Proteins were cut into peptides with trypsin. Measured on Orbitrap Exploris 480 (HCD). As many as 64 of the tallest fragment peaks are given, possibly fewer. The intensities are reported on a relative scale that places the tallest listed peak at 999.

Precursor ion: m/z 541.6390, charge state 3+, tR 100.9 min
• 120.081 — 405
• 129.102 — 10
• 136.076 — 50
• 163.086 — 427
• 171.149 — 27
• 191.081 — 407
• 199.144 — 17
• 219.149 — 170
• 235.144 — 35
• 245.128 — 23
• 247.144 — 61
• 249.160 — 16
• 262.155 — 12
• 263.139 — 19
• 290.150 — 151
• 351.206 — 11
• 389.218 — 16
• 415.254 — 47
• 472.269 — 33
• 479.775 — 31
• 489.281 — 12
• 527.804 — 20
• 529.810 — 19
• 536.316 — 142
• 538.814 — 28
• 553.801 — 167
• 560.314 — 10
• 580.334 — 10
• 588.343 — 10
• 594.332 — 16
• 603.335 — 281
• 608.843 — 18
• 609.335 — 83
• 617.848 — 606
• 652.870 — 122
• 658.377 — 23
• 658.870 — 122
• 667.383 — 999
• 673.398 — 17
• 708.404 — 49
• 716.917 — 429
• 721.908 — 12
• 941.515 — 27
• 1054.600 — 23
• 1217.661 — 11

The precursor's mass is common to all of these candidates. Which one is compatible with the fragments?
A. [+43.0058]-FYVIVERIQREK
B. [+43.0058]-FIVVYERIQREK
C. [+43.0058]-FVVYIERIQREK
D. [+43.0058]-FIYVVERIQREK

Option C.

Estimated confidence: probable, 90%
Fragment assignments:
667.383: y10++
617.848: y9++
716.917: y11++
163.086: a1+
191.081: b1+
120.081: F immonium
290.150: b2+
536.316: y8++
658.870: y10-NH3++
609.335: y9-NH3++
136.076: Y immonium
708.404: y11-NH3++
415.254: y6++
235.144: internal VY-CO
479.775: y7++
171.149: internal VV-CO
941.515: y7-NH3+
658.377: y10-H2O++
1054.600: y8-NH3+
527.804: y8-NH3++
263.139: internal VY
608.843: y9-H2O++
199.144: internal VV
673.398: y5+
389.218: b3+
262.155: a2+
1217.661: y9-NH3+
560.314: y4+
129.102: y1-H2O+